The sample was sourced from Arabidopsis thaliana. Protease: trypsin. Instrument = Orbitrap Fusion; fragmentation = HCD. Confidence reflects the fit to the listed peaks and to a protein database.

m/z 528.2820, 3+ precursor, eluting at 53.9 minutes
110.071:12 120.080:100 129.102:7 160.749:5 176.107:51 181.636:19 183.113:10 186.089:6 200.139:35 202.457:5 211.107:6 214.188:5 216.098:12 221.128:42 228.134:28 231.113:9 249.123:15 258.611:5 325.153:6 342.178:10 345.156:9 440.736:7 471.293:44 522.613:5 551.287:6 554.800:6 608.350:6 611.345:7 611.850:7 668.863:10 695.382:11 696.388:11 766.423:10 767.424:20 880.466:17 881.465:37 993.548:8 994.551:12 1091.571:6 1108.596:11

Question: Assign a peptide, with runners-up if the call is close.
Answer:
  FTNLNLNASHPGGIK (99%)

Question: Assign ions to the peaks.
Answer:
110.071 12 immonium H
120.080 100 immonium F
129.102 7 y1-H2O
160.749 5 unknown
176.107 51 unknown
181.636 19 unknown
183.113 10 unknown
186.089 6 internal NA
200.139 35 internal NL-CO
202.457 5 unknown
211.107 6 unknown
214.188 5 unknown
216.098 12 internal TN
221.128 42 a2
228.134 28 internal NL
231.113 9 b2-H2O
249.123 15 b2
258.611 5 unknown
325.153 6 unknown
342.178 10 internal NLN
345.156 9 b3-H2O
440.736 7 y9^2+
471.293 44 y5
522.613 5 precursor-NH3^3+
551.287 6 unknown
554.800 6 unknown
608.350 6 y6
611.345 7 unknown
611.850 7 unknown
668.863 10 unknown
695.382 11 y7
696.388 11 unknown
766.423 10 y8
767.424 20 unknown
880.466 17 y9
881.465 37 unknown
993.548 8 y10
994.551 12 unknown
1091.571 6 unknown
1108.596 11 unknown

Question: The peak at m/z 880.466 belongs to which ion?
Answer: m/z: 880.466 | Ion: y9 | Description: the last 9 residues (NASHPGGIK), charge 1+

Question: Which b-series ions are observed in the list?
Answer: b2.

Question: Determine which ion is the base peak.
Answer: For m/z 120.080, the assignment is immonium F: the immonium ion of phenylalanine.

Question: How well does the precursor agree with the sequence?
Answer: theoretical_mz=528.2827; error=-1.4 ppm.